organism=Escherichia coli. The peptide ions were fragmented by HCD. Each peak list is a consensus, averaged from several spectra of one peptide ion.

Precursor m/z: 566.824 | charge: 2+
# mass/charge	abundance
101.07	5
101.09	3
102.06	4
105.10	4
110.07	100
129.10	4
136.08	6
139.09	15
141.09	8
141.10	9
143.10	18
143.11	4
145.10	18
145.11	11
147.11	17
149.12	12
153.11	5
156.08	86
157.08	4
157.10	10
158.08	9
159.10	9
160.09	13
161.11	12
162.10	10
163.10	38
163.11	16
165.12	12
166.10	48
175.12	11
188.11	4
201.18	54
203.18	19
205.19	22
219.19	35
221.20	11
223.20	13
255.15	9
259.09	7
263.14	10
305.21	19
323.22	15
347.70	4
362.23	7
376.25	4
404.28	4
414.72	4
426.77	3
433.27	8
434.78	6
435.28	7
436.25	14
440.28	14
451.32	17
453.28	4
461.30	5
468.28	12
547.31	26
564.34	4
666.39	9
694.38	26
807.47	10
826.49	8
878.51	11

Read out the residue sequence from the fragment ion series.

The precursor ion (m/z 566.824, charge 2+) has a neutral mass of 1131.633 Da.

b ladder, read from the N-terminal end, beginning with a proton (1.007):
b1 362.23: +361.22 = G with the terminal +304.21
b2 433.27: +71.04 = A
b3 547.31: +114.04 = N
b4 694.38: +147.07 = F
b5 807.47: +113.09 = L/I
b6 878.51: +71.04 = A
Remaining mass between the last b ion and MH+ - H2O: 236.12 = tentatively H + V, order unknown

Partial sequence: (itraq8)-GANFLA(236.12 Da). Read L as L or I.

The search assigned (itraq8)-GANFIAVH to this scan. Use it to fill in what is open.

236.12 Da is VH, whose residues add up to 236.127.
Its calculated mass is 1131.634 Da, and the precursor gives 1131.633.

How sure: confident
Peak identities: 110.07 imm. H, 156.08 y1, 547.31 b3, 694.38 b4, 305.21 cleaved tag, 878.51 b6, 807.47 b5, 255.15 y2, 666.39 a4, 433.27 b2, 362.23 b1, 157.08 y1 13C